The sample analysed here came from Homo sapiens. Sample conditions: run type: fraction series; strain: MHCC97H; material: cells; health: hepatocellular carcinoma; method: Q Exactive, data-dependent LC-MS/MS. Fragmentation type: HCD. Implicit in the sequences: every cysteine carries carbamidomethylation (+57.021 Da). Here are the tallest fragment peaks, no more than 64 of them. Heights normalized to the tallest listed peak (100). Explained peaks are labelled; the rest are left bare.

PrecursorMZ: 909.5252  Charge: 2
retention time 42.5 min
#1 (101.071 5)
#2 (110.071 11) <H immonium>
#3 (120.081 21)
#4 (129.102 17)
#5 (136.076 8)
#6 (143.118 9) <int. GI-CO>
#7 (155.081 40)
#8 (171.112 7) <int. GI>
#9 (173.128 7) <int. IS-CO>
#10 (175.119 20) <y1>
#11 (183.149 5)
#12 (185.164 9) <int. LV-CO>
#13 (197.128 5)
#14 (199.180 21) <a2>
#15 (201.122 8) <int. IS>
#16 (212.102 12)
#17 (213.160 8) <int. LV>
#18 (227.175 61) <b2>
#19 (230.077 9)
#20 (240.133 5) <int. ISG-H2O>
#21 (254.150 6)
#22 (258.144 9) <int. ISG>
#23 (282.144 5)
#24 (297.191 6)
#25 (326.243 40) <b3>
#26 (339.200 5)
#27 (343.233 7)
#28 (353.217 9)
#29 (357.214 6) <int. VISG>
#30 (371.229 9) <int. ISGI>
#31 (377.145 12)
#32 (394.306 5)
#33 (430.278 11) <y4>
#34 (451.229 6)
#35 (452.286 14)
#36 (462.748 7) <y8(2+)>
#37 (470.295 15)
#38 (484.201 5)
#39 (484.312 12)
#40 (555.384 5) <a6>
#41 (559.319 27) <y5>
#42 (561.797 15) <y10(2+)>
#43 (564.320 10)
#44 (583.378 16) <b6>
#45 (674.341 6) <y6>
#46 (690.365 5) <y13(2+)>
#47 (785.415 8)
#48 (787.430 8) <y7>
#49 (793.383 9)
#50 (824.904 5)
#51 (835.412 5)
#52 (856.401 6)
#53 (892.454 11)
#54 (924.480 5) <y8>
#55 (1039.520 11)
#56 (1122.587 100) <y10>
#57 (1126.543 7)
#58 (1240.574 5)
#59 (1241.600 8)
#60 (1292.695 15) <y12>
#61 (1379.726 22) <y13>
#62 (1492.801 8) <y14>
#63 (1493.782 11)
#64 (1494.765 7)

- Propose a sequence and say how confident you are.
  LLVISGIPTHLDEGVVR
Reliability: near certain, 99%